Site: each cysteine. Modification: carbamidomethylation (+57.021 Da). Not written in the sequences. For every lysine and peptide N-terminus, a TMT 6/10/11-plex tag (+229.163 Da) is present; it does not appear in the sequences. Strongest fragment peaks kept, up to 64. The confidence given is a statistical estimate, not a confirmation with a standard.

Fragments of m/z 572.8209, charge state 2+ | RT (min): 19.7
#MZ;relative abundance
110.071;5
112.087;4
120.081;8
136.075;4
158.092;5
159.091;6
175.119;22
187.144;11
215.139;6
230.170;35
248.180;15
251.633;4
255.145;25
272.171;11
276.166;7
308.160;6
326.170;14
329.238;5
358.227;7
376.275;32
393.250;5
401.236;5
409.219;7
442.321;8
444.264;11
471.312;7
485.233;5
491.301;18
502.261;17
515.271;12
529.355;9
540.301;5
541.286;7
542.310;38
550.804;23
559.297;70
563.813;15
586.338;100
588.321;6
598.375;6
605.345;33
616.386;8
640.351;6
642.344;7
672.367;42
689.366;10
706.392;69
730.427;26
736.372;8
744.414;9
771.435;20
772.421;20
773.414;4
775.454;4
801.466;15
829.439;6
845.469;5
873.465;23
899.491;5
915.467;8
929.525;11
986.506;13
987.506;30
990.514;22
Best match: GAIDWTPR (90%)
Mods: only the fixed ones | Molecular formula: C49[13C]4H82N13[15N]O14 | Theoretical neutral mass: 1143.6239 Da | Precursor error: +2.9 ppm | Backbone bonds with an ion: 6 of 7 | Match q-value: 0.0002 | Taxon: Chaetomium thermophilum
What each peak is: imm(R-NH3) at 112.087, y1-NH3 at 158.092, imm(W) at 159.091, y1 at 175.119, whole tag at 230.170, y2-NH3 at 255.145, y2 at 272.171, b2 at 358.227, b3 at 471.312, y4-H2O at 541.286, y4 at 559.297, precursor-H2O++ at 563.813, b4 at 586.338, b5 at 772.421, a6 at 845.469, b6 at 873.465

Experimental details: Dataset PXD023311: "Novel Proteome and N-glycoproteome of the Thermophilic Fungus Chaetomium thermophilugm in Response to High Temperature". The sample analysed here came from Thermochaetoides thermophila. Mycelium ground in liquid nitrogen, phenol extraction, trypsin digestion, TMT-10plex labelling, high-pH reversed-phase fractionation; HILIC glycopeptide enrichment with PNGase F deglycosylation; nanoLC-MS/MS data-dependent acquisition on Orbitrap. Sample conditions: strain: CGMCC 3.17990; material: mycelium; medium: CCM medium; time: 3 days growth; temperature: 30, 50 and 55 °C mixed in one TMT set; fraction: 10. Cleaved with trypsin. Run on Q Exactive Plus, fragmented with HCD.